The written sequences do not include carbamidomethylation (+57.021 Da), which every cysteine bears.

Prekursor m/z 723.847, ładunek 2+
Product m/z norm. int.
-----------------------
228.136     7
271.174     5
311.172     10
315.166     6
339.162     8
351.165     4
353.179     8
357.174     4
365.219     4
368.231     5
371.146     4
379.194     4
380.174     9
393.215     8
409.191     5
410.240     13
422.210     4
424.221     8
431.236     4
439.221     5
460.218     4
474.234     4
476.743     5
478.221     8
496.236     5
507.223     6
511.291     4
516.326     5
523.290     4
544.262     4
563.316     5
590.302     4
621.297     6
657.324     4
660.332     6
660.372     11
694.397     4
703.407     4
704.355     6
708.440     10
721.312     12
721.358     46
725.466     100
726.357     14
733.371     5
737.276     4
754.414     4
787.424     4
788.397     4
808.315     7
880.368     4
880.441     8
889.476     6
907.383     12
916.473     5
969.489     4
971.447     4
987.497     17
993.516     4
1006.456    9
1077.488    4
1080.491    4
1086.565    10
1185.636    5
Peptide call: QLQAVVADDMDNK (90%)
Chemical formula: C59H99N17O23S; Observed mass: 1445.679 Da
Assignments: 353.179 is b3-NH3; 424.221 is b4-NH3; 507.223 is y4; 523.290 is b5-NH3; 737.276 is y6; 808.315 is y7; 907.383 is y8; 1006.456 is y9; 1077.488 is y10

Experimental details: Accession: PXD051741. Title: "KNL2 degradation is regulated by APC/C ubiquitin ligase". Biological source: Arabidopsis thaliana. Experimental condition: extract: IgG bead affinity purification, in-gel tryptic digest. Digestion of the proteins employed trypsin. Data were collected on maXis.